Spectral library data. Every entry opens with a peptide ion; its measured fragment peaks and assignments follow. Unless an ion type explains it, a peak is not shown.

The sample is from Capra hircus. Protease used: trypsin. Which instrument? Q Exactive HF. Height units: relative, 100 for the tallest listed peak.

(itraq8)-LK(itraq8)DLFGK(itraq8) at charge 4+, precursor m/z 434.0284
226.16;2.4 (y1++)
305.21;17.6 (intact tag)
390.30;3.1 (a1+)
418.29;14.8 (b1+)
425.80;14.3 (b2++)
451.31;14.2 (y1+)
483.31;100.0 (b3++)
508.34;36.9 (y2+)
539.85;5.9 (b4++)
655.40;8.1 (y3+)
661.41;14.0 (K(itraq8)DL internal)
Conf.: 95%

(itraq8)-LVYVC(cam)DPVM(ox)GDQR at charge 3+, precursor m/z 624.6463
101.07;4.4 (Q immonium)
133.04;25.8 (C(cam) immonium)
136.08;99.7 (Y immonium)
158.09;3.9 (y1-NH3+)
169.13;24.3 (PV-CO internal)
175.12;16.1 (y1+)
197.13;10.9 (PV internal)
235.14;13.8 (VY-CO internal)
263.14;3.9 (VY internal)
276.06;14.3 (C(cam)D internal)
285.17;3.5 (y2-H2O+)
286.15;7.8 (y2-NH3+)
303.18;81.0 (y2+)
305.21;18.8 (intact tag)
390.30;11.4 (a1+)
409.69;4.5 (y7++)
418.29;100.0 (b1+)
475.23;13.0 (y4+)
489.37;11.2 (a2+)
517.36;97.4 (b2+)
558.26;25.8 (y5-CH4SO+)
622.26;13.5 (y5+)
652.43;12.0 (a3+)
657.33;11.6 (y6-CH4SO+)
680.42;50.3 (b3+)
754.38;63.1 (y7-CH4SO+)
779.49;9.3 (b4+)
818.38;14.1 (y7+)
869.41;6.6 (y8-CH4SO+)
1029.44;7.5 (y9-CH4SO+)
1054.55;6.0 (b6+)
Conf.: 99%

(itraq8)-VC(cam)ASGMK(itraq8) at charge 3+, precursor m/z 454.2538
104.05;11.8 (M immonium)
133.04;19.2 (C(cam) immonium)
305.21;36.5 (intact tag)
404.28;25.4 (b1+)
451.31;100.0 (y1+)
564.30;6.4 (b2+)
635.35;3.9 (b3+)
779.40;7.9 (b5+)
Conf.: 95%